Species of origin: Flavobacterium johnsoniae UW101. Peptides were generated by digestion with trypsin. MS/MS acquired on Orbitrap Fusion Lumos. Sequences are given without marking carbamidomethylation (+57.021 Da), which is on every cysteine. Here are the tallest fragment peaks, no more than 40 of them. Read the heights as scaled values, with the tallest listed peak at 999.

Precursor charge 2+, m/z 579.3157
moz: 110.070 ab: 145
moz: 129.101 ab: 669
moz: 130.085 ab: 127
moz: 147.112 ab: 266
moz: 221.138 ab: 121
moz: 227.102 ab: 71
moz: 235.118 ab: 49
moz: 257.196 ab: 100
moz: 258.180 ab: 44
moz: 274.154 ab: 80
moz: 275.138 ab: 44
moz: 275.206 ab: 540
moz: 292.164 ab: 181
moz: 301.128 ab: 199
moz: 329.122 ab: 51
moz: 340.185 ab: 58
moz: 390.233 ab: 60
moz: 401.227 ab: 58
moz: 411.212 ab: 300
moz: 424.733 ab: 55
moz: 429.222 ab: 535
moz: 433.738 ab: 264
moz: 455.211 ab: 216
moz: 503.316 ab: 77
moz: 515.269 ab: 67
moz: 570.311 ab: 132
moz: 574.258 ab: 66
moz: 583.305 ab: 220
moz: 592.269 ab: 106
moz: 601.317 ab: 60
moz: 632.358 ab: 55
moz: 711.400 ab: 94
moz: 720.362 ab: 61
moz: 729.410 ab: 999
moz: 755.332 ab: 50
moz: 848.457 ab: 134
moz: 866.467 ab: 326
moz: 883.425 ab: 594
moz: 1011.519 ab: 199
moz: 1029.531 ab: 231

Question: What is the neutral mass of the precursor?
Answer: By the relation M = (m/z − 1.00728) × 2, M is 1156.617 Da.

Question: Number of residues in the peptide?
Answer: Peptide length = 9 residues.

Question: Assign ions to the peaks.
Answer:
- y1 +K, 147.11
- y2 +K, 275.21
- y3 +D, 390.23
- y4 +L, 503.32
- y5 +E, 632.36
- y6 +P, 729.41
- y7 +H, 866.47
- y7 2+, 433.74
- y8 +Y, 1029.53
- y8 2+, 515.27
- b2 +KY, 292.16
- b3 +H, 429.22
- b7, 883.43
- b8 +K, 1011.52
- y1-H2O, 129.10
- y1-NH3, 130.09
- y2-H2O, 257.20
- y2-NH3, 258.18
- y6-H2O, 711.40
- y7-H2O, 848.46
- y7-H2O 2+, 424.73
- b2-H2O, 274.15
- b2-NH3, 275.14
- b3-H2O, 411.21
- a3, 401.23
- precursor-H2O 2+, 570.31
- internal PE, 227.10
- internal HP, 235.12
- internal YH, 301.13
- internal PEL, 340.19
- internal PELD, 455.21
- internal PELDK, 583.31
- imm(H), 110.07

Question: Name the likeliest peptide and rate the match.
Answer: KYHPELDKK
Estimated probability: 0.99

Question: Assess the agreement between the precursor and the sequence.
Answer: m/z (calc) = 579.3193; error = -6.2 ppm.